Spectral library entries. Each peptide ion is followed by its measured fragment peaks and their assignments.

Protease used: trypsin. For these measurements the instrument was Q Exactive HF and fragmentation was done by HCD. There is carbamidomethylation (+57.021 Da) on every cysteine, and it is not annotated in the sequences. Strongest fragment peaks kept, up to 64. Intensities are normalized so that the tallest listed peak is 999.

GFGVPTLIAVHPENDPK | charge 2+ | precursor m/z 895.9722
> 101.107 34 [imm(K)]
> 110.071 65 [imm(H)]
> 120.080 195 [imm(F)]
> 129.102 733 [y_1-H2O]
> 130.086 58 [y_1-NH3]
> 136.075 75
> 143.117 38 [internal AV-CO]
> 147.112 169 [y_1]
> 169.097 41
> 171.112 67 [internal AV]
> 175.119 61
> 177.101 290 [a_2]
> 181.096 141 [internal PT-H2O]
> 186.123 35
> 187.144 32
> 199.107 140 [internal PT]
> 201.123 55
> 205.096 451 [b_2]
> 217.097 31
> 226.154 142 [y_2-H2O]
> 227.102 59 [internal PE]
> 235.120 38 [internal HP]
> 244.165 959 [y_2]
> 259.143 45
> 262.117 999 [b_3]
> 294.180 165 [internal PTL-H2O]
> 308.170 49 [internal AVH]
> 312.191 169 [internal PTL]
> 315.181 121
> 316.164 36
> 333.191 401 [a_4]
> 361.186 98 [b_4]
> 397.280 67 [internal LIAV]
> 425.274 66 [internal PTLI]
> 456.170 171 [internal PEND]
> 473.231 36 [y_4]
> 496.312 122 [internal PTLIA]
> 575.218 61
> 593.230 125
> 595.379 88 [internal PTLIAV]
> 672.367 39 [b_7]
> 692.297 44
> 699.328 439 [y_6]
> 704.440 44
> 715.882 131 [y_13++]
> 732.437 199
> 763.332 93
> 774.359 93
> 818.371 66 [y_7-H2O]
> 836.386 190 [y_7]
> 876.420 66
> 935.455 104 [y_8]
> 989.493 44
> 1006.491 201 [y_9]
> 1092.624 50 [b_11]
> 1119.576 128 [y_10]
> 1170.575 52
> 1187.602 352
> 1232.657 41 [y_11]
> 1333.701 34 [y_12]
> 1412.724 35
> 1413.754 37
> 1430.759 397 [y_13]
> 1547.773 71 [b_15]
ID confidence: confident, 99%

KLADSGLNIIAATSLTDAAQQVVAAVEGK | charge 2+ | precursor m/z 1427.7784
> 109.554 124
> 120.081 166
> 129.102 447 [y_1-H2O]
> 136.074 167
> 156.298 131
> 172.581 124
> 175.119 208
> 192.965 136
> 201.123 120 [internal SL]
> 204.134 639 [y_2]
> 228.133 211 [internal LN]
> 300.118 159
> 300.152 162 [internal LAD]
> 303.270 157
> 313.224 162 [b_3]
> 315.164 421 [y_3-H2O]
> 326.754 131
> 333.175 453 [y_3]
> 341.217 168 [internal LNI]
> 428.249 497 [b_4]
> 432.245 669 [y_4]
> 444.209 141
> 452.250 166
> 463.184 194
> 503.283 661 [y_5]
> 529.152 141
> 572.307 190 [b_6]
> 574.317 999 [y_6]
> 665.293 149
> 673.389 681 [y_7]
> 685.377 223 [b_7]
> 772.455 213 [y_8]
> 774.615 155
> 784.419 223
> 912.508 880 [b_9]
> 913.493 223
> 916.439 172
> 1002.219 159
> 1008.560 230 [b_10-NH3]
> 1025.601 945 [b_10]
> 1026.581 404
> 1096.633 611 [b_11]
> 1097.613 171
> 1099.605 235 [y_11]
> 1167.651 409 [b_12]
> 1170.631 523 [y_12]
> 1268.702 390 [b_13]
> 1285.662 217 [y_13]
> 1355.740 175 [b_14]
> 1419.237 239
> 1469.811 178
> 1586.810 223 [y_16]
> 1587.806 261 [y_16 isotope]
> 1688.858 194
> 1759.917 239
> 1829.919 300
> 1943.003 214
> 2031.727 161
> 2690.617 195
ID confidence: confident, 99%

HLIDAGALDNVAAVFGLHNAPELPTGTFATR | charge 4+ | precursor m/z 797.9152
> 101.071 204
> 102.055 120 [imm(E)]
> 110.071 523 [imm(H)]
> 120.081 999 [imm(F)]
> 129.102 294
> 136.075 415
> 143.118 177 [internal VA-CO]
> 147.112 177
> 159.091 215
> 169.097 138 [internal AP]
> 171.113 206 [internal VA]
> 175.119 293 [y_1]
> 183.149 115
> 185.127 117 [internal AL]
> 186.122 108
> 193.097 111
> 197.128 117
> 199.107 192 [internal PT]
> 201.123 117 [internal ID-CO]
> 214.154 221
> 215.138 135
> 223.155 180 [a_2]
> 227.102 194 [internal PE]
> 227.175 120 [internal LI]
> 228.134 111
> 229.117 193 [internal ID]
> 230.077 150 [internal DN]
> 242.149 184 [internal GAL]
> 251.149 331 [b_2]
> 262.118 282
> 263.139 168
> 292.129 151
> 307.140 109
> 343.162 164 [internal LDN]
> 422.730 107
> 423.228 114
> 425.723 369 [y_8++]
> 479.263 116 [b_4]
> 560.292 343 [b_11++]
> 607.321 146 [b_6]
> 640.322 124
> 652.342 247 [y_6]
> 678.355 559 [b_7]
> 753.391 254 [y_7]
> 756.377 132 [y_14++]
> 783.435 152
> 791.441 164 [b_8]
> 810.428 122
> 844.449 332
> 850.440 872 [y_8]
> 881.468 170
> 906.467 237 [b_9]
> 915.471 127
> 964.509 121 [y_18++]
> 965.500 169
> 1000.012 119 [y_19++]
> 1000.525 288 [b_20++]
> 1020.506 381 [b_10]
> 1035.545 243 [y_20++]
> 1135.566 151
> 1189.616 382 [y_11]
> 1260.661 107 [y_12]
> 1261.656 130 [b_13]
> 1374.694 137 [y_13]
ID confidence: confident, 99%

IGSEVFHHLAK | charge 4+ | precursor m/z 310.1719
> 102.055 296 [imm(E)]
> 110.071 949 [imm(H)]
> 117.066 380
> 120.080 999 [imm(F)]
> 126.055 100
> 127.050 168
> 129.102 657 [y_1-H2O]
> 130.086 497 [y_1-NH3]
> 143.117 342 [a_2]
> 145.060 224
> 147.112 493 [y_1]
> 154.049 93
> 157.133 373
> 158.092 116
> 166.061 81
> 171.076 109
> 171.112 129 [b_2]
> 175.118 604
> 183.112 215
> 185.128 139
> 189.086 270
> 199.071 89
> 200.139 72 [y_2-H2O]
> 201.123 326 [y_2-NH3]
> 217.081 179
> 218.149 250 [y_2]
> 219.149 134
> 223.154 182
> 228.097 52
> 229.116 57
> 234.649 93 [y_4++]
> 251.149 338
> 256.091 139
> 257.138 103
> 258.098 60
> 268.107 65
> 273.118 104
> 275.124 208
> 285.134 204
> 290.144 67
> 303.178 292 [y_5++]
> 304.177 125
> 322.186 96 [internal HLA]
> 331.232 112 [y_3]
> 340.196 58
> 350.180 78
> 359.195 55
> 370.197 126
> 376.712 252 [y_6++]
> 384.200 63 [internal VFH]
> 388.208 56 [internal HHL]
> 416.202 71
> 422.191 163 [internal FHH]
> 426.247 71 [y_7++]
> 437.212 545
> 450.240 163
> 468.291 318 [y_4]
> 481.762 88 [y_8-H2O++]
> 495.233 75
> 508.250 720
> 604.295 64
> 605.356 154
> 632.290 121
> 752.417 108 [y_6]
ID confidence: confident, 99%